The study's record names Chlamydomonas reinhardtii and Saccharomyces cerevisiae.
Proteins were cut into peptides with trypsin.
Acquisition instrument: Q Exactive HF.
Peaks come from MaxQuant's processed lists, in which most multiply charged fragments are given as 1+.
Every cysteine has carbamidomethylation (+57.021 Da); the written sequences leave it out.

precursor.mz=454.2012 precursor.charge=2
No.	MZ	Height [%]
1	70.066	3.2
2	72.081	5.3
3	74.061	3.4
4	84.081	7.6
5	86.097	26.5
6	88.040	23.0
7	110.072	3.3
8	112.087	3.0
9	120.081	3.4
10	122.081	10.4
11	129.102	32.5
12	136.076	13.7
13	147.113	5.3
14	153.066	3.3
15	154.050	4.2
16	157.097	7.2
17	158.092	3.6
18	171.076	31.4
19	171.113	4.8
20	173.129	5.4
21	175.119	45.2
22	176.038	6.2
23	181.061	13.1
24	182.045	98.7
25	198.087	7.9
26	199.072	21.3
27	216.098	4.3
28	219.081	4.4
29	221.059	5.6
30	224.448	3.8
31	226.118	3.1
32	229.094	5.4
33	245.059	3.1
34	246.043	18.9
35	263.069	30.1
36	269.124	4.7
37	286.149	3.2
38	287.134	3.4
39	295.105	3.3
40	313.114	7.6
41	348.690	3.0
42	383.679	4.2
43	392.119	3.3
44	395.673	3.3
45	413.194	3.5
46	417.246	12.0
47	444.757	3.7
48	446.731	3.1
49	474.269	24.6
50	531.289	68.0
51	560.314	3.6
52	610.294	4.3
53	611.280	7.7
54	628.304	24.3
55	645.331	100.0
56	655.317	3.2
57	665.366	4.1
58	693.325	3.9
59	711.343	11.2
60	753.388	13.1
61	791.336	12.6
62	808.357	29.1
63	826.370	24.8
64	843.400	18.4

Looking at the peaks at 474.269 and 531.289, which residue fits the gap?
Gap of 57.020 observed, consistent with residue mass 57.021 for glycine (G).

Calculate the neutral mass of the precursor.
It comes to 906.388 Da, via (m/z − 1.00728) × 2.

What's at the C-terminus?
Arginine (R).

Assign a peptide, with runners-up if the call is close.
DM(+15.99)NGGIER
Certainty: 0.99

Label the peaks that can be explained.
y1 175.12
y3 417.25
y4 474.27
y5 531.29
y6 645.33
b2 263.07
y1-NH3 158.09
y2-H2O 286.15
y2-NH3 287.13
y6-NH3 628.30
b2-CH4SO 199.07
b2-H2O 245.06
b3-CH4SO 313.11
a1 88.04
internal GI 171.11
internal NGG 229.09
immonium L/I 86.10
immonium R-NH3 112.09

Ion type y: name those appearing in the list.
y1, y3, y4, y5 and y6.